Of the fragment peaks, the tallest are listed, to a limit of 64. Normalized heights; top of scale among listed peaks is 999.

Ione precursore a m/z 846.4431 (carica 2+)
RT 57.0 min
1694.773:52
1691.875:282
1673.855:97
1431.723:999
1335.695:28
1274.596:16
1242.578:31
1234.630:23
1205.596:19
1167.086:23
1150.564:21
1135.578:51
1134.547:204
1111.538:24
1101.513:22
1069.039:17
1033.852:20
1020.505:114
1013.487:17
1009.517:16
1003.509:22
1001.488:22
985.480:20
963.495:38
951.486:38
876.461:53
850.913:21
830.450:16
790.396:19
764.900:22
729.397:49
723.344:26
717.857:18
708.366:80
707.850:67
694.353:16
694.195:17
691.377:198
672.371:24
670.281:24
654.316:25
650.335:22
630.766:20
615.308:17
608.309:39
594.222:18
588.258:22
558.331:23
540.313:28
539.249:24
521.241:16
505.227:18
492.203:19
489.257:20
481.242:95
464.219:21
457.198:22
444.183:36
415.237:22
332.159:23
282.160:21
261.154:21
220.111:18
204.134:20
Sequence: LFPTVNGSGQPINYGK
Assignment confidence: high
Elemental formula: C77H118N20O23
Calculated mass: 1690.8679 Da
Precursor mass error: +2.2 ppm
Intensity explained: 65%
Source protein: TonB-linked outer membrane protein, SusC/RagA family (SAMN05444388_101374, A0A1M5GE35)
Residues: 276-291
Taxon: Flavobacterium johnsoniae
Measured neutral mass: 1690.872 Da
Stretches of unproven order: L1-F2, P3-V5, G9-Q10, P11-I12, N13-Y14, G15-K16
Ion assignments: y2 (204.134) | y4 (481.242) | y6 (691.377) | y8 (876.461) | y9 (963.495) | y10 (1020.505) | y11 (1134.547) | y14 (1431.723) | b5 (558.331) | b6 (672.371) | b7 (729.397) | b10 (1001.488) | y4-NH3 (464.219) | y12-H2O^2+ (608.309) | y14-NH3^2+ (707.850) | b5-H2O (540.313) | precursor (1691.875)

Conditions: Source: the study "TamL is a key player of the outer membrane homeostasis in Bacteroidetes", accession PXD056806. The analysed material came from Flavobacterium johnsoniae. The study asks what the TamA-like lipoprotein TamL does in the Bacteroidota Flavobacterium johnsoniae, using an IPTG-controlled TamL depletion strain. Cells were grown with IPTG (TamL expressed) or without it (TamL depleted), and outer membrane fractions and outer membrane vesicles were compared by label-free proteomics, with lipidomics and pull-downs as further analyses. The sample: medium: CYE medium. The enzyme used for digestion was trypsin. The mass spectrometer was timsTOF Pro.